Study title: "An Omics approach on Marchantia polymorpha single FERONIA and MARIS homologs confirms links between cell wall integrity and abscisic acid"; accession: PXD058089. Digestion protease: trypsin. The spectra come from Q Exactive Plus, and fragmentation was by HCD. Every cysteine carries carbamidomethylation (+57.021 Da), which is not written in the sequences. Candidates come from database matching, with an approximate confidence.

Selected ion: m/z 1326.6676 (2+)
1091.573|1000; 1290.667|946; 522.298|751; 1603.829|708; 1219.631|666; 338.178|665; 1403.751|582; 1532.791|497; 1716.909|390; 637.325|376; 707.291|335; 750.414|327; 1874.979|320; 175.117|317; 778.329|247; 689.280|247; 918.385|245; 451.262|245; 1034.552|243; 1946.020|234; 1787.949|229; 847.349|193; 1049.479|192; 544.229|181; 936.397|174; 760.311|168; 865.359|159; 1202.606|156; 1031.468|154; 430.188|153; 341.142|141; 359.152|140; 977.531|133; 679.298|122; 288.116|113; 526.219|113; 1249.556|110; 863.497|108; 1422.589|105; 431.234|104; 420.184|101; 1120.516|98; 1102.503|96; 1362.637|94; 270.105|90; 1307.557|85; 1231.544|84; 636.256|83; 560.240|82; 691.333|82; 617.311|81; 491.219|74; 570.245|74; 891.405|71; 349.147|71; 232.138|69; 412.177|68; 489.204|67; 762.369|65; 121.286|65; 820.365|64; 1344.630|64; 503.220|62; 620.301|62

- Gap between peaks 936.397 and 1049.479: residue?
  They sit 113.082 apart, and that matches leucine or isoleucine (L/I) (residue mass 113.084).

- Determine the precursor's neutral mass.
  With 1.00728 as the proton mass, (m/z − 1.00728) × 2 = 2651.321 Da.

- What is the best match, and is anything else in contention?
  1) ADTAAGGYASALAELAQGGNILDAIYR - 99%

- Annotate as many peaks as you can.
  175.117 y1; 338.178 y2; 451.262 y3; 522.298 y4; 637.325 y5; 863.497 y7; 977.531 y8; 1034.552 y9; 1091.573 y10; 1219.631 y11; 1290.667 y12; 1403.751 y13; 1532.791 y14; 1603.829 y15; 1716.909 y16; 1787.949 y17; 1874.979 y18; 1946.020 y19; 288.116 b3; 359.152 b4; 430.188 b5; 544.229 b7; 707.291 b8; 778.329 b9; 865.359 b10; 936.397 b11; 1049.479 b12; 1120.516 b13; 1249.556 b14; 1362.637 b15; 620.301 y5-NH3; 1202.606 y11-NH3; 270.105 b3-H2O; 341.142 b4-H2O; 412.177 b5-H2O; 526.219 b7-H2O; 689.280 b8-H2O; 760.311 b9-H2O; 847.349 b10-H2O; 918.385 b11-H2O; 1031.468 b12-H2O; 1102.503 b13-H2O; 1231.544 b14-H2O; 1344.630 b15-H2O; 679.298 a8; 349.147 internal AGGY